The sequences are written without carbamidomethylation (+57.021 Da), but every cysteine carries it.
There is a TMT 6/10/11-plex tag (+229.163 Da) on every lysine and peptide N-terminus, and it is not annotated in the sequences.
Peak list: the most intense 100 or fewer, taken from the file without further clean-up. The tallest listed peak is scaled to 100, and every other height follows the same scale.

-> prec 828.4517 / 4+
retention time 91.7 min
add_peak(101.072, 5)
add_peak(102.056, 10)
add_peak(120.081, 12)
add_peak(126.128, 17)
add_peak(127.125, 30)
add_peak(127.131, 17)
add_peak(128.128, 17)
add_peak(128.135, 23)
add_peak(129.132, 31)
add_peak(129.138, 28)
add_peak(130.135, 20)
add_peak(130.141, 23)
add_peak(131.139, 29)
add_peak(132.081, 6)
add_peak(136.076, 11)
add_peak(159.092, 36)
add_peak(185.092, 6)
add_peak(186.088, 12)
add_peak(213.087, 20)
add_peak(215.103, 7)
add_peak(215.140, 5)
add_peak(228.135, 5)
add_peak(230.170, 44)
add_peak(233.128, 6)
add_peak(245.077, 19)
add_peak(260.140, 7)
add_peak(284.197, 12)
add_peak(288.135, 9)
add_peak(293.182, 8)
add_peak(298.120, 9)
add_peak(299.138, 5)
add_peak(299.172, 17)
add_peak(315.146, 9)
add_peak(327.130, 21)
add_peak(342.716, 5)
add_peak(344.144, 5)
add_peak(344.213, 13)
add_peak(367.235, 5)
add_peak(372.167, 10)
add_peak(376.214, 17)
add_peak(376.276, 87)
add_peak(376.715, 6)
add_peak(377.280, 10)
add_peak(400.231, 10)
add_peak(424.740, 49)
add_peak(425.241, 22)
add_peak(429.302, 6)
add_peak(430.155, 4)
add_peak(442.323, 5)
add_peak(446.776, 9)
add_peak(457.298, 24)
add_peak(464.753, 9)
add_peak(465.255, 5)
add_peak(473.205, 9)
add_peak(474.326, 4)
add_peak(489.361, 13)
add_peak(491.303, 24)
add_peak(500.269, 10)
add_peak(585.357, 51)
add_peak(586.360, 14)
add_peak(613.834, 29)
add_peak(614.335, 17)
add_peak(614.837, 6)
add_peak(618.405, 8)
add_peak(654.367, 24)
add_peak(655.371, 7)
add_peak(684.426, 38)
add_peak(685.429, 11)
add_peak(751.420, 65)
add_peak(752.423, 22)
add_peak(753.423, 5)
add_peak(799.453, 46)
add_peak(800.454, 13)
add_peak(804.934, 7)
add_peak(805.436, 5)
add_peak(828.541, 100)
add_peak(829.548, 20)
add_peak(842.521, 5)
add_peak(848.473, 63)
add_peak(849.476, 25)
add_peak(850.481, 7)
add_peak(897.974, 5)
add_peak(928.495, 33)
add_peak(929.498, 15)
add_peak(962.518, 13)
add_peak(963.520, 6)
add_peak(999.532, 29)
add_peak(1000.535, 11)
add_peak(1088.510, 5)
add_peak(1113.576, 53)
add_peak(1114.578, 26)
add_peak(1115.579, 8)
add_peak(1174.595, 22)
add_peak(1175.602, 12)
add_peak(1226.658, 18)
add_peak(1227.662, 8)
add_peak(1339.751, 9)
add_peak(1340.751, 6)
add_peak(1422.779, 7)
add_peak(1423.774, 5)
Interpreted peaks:
mz,ion
376.276,y1+ +K
491.303,y2+ +D
654.367,y3+ +Y
751.420,y4+ +P
376.214,y4++
848.473,y5+ +P
424.740,y5++
962.518,y6+ +N
1174.595,y8+ +PD
344.213,b1+ +N
457.298,b2+ +I
585.357,b3+ +Q
684.426,b4+ +V
799.453,b5+ +D
928.495,b6+ +E
999.532,b7+ +A
1113.576,b8+ +N
1226.658,b9+ +L
1339.751,b10+ +L
1422.779,b11-H2O+
429.302,a2+
185.092,int(PD-CO)
186.088,int(AN)
213.087,int(PD)
215.103,int(VD)
215.140,int(LT)
228.135,int(QV)
245.077,int(DE)
260.140,int(TW-CO)
284.197,int(GLI)
288.135,int(TW)
299.172,int(ANL)
315.146,int(WQ)
327.130,int(PDN)
344.144,int(VDE)
372.167,int(WQG)
425.241,int(IVPD)
430.155,int(DEAN)
473.205,int(PPYD)
101.072,Q immonium
102.056,E immonium
136.076,Y immonium
159.092,W immonium
230.170,tag ion
126.128,reporter ion
127.125,reporter ion
127.131,reporter ion
128.128,reporter ion
128.135,reporter ion
129.132,reporter ion
129.138,reporter ion
130.135,reporter ion
130.141,reporter ion
131.139,reporter ion
376.715,y4++ 13C
377.280,y1+ 13C
586.360,b3+ 13C
655.371,y3+ 13C
685.429,b4+ 13C
752.423,y4+ 13C
753.423,y4+ 13C2
800.454,b5+ 13C
849.476,y5+ 13C
850.481,y5+ 13C2
929.498,b6+ 13C
963.520,y6+ 13C
1000.535,b7+ 13C
1114.578,b8+ 13C
1115.579,b8+ 13C2
1175.602,y8+ 13C
1227.662,b9+ 13C
1340.751,b10+ 13C
1423.774,b11-H2O+ 13C
Best hit: NIQVDEANLLTWQGLIVPDNPPYDK (prob. 99%)
Mods: only the fixed ones
Molecular formula: C145[13C]8H238N34[15N]2O45
Error: +3.8 ppm
Cleavages seen: 17 of 24
From protein: Ubiquitin-conjugating enzyme E2 L3 (Ube2l3, P68037)
Organism: Mus musculus
Observed mass: 3309.778 Da

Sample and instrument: Organism of origin: Mus musculus. Recorded for this sample: material: skeletal muscle. The protease used was trypsin. The mass spectrometer used for acquisition was Q Exactive HF.